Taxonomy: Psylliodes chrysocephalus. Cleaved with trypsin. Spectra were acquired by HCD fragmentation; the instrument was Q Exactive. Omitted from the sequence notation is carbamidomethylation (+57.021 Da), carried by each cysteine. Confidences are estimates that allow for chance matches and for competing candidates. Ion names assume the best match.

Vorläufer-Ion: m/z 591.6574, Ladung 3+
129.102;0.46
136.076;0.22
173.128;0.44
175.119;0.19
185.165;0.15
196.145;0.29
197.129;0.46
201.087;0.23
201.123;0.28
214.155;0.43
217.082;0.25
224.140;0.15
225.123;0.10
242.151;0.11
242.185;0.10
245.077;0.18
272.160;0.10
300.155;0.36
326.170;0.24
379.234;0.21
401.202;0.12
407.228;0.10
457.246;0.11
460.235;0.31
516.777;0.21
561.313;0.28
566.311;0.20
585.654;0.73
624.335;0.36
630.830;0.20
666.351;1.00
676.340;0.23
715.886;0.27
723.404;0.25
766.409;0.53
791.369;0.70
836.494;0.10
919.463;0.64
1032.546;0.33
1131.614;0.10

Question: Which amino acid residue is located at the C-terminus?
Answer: R (arginine).

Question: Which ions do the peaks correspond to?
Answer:
y1 +R: 175.119
y4 +SWL: 561.313
y5 +D: 676.340
y6 +D: 791.369
y7 +K: 919.463
y7(2+): 460.235
y8 +I: 1032.546
y8(2+): 516.777
y9 +V: 1131.614
y9(2+): 566.311
y10(2+) +E: 630.830
y11(2+) +A: 666.351
y12(2+) +V: 715.886
y13(2+) +T: 766.409
b2 +QL: 242.151
b2-H2O: 224.140
b2-NH3: 225.123
b3-NH3: 326.170
b6-H2O: 624.335
b7-H2O: 723.404
b8-H2O: 836.494
a2: 214.155
precursor-H2O(3+): 585.654
internal TV-CO: 173.128
internal AE: 201.087
internal TV: 201.123
internal IK: 242.185
internal TVA: 272.160
internal VAE: 300.155
internal TVAE: 401.202

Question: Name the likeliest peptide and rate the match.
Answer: QLTVAEVIKDDSWLR
Conf.: near certain, 99%